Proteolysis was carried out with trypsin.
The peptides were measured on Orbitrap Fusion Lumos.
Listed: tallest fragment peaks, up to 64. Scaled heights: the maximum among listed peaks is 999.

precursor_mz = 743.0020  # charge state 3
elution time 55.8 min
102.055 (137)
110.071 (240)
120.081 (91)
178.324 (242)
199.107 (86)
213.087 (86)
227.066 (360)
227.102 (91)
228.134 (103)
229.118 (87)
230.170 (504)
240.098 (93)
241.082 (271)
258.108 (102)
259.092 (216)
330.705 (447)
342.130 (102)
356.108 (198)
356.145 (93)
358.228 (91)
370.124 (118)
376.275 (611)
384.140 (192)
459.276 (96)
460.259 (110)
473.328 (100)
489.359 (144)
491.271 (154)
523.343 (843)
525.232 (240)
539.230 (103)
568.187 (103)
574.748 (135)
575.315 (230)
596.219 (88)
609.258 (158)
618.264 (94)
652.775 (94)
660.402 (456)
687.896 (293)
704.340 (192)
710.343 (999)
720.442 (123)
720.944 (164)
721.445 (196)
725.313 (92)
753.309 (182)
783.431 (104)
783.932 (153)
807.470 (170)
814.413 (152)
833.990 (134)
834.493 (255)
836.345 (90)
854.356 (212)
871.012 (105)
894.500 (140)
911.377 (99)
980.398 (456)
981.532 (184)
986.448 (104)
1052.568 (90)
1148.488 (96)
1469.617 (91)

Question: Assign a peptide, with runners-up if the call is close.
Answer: [TMT6plex]-TEC[Methylthio]GSTGS[Phospho]PASSFHFK[TMT6plex]
How sure: 99%
Other possibilities: none

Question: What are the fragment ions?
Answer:
E immonium	102.055
H immonium	110.071
F immonium	120.081
whole tag	230.170
y3²⁺	330.705
y1	376.275
b2	460.259
y6²⁺	491.271
y2	523.343
y8²⁺	575.315
b3	609.258
y3	660.402
precursor-H3PO4³⁺	710.343
a5	725.313
b5	753.309
y4	807.470
b6-H2O	836.345
b6	854.356
y5	894.500
b7	911.377
b8-H3PO4	980.398
y6	981.532
y7	1052.568
b10-H3PO4	1148.488
b13-H3PO4	1469.617

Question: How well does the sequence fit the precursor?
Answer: Theory gives m/z 743.0037; the error is then -2.3 ppm.